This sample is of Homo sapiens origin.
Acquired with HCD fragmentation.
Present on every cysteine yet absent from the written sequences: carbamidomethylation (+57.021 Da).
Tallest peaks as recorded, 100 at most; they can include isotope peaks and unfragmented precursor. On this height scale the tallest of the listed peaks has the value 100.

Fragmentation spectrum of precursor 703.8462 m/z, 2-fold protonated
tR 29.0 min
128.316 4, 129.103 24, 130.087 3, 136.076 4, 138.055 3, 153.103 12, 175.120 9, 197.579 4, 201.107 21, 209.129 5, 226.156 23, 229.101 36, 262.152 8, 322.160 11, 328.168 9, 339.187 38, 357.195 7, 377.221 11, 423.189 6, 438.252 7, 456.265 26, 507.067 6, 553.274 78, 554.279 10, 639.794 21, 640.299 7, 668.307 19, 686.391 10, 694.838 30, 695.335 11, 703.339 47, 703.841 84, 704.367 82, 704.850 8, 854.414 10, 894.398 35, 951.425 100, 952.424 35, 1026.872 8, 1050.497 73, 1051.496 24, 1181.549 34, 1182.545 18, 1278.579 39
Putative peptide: KPMVGPEDAGSYR (almost certain)
Modifications: none | Matched intensity: 72% | Cleavages seen: 8 of 12 | Taxon: Homo sapiens | Observed mass: 1405.678 Da
Ion assignments: imm Y = 136.076; y1 = 175.120; internal-PM-CO = 201.107; b2-NH3 = 209.129; b2 = 226.156; internal-PM = 229.101; internal-PMV = 328.168; b3-H2O = 339.187; b3 = 357.195; b4-H2O = 438.252; b4 = 456.265; y5 = 553.274; y5 M+1 = 554.279; y12²⁺ = 639.794; y12²⁺ M+1 = 640.299; y6 = 668.307; precursor-H2O²⁺ = 694.838; precursor-H2O²⁺ M+1 = 695.335; precursor²⁺ = 703.841; b8 = 854.414; y8 = 894.398; y9 = 951.425; y9 M+1 = 952.424; y10 = 1050.497; y10 M+1 = 1051.496; y12 = 1278.579